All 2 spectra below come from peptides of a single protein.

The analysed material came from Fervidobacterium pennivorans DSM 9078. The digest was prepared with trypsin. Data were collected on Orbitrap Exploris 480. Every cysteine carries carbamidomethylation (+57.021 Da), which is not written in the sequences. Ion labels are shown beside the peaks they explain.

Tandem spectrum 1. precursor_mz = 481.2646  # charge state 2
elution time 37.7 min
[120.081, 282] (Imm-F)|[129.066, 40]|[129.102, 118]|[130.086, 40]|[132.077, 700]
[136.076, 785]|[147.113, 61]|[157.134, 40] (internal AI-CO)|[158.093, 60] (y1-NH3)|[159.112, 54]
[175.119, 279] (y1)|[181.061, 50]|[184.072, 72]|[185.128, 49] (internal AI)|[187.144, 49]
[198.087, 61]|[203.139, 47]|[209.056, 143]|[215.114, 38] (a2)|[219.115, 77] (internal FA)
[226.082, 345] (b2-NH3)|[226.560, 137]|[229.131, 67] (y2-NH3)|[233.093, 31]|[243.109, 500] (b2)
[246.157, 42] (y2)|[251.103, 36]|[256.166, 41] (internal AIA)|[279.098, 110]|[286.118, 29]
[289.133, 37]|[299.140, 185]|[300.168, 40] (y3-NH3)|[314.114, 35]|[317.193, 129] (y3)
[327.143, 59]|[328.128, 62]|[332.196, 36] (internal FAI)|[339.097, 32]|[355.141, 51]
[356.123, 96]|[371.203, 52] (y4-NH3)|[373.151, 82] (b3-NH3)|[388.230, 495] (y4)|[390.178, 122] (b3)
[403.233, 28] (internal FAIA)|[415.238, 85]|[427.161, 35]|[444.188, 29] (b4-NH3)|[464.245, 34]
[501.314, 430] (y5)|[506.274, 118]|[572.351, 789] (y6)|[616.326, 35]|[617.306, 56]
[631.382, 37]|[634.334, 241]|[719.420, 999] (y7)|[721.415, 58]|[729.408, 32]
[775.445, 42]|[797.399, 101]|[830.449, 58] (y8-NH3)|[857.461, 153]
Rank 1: NQFAIAAAR
P(correct): 99%

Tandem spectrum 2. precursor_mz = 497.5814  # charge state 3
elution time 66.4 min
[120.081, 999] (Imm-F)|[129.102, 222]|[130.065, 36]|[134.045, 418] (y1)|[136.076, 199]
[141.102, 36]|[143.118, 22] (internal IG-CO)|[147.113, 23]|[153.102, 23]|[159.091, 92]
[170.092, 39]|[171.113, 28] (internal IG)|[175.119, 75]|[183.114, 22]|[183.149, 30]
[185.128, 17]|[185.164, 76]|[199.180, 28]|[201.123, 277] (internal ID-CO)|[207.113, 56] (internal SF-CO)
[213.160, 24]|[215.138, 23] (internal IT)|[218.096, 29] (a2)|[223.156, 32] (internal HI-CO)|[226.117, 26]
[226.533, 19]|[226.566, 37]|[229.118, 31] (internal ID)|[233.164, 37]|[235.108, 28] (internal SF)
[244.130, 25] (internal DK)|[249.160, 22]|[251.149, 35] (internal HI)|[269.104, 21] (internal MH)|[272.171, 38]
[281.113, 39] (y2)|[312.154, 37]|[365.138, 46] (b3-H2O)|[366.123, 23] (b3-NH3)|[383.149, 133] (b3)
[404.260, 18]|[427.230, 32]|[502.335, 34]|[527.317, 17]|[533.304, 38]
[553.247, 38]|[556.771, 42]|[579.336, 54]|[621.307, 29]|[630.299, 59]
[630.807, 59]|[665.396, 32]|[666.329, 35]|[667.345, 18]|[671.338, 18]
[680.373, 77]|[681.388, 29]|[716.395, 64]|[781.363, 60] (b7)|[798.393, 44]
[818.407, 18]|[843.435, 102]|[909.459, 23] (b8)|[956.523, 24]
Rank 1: NMHIGIDKITSFD
P(correct): 99%

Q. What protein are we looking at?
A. 3-oxoacyl-[acyl-carrier-protein] synthase 2 (Ferpe_0891, H9UBW0).

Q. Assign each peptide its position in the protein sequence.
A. NMHIGIDKITSFD (29-41), NQFAIAAAR (74-82).

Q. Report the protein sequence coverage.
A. 22/411 residues (5%).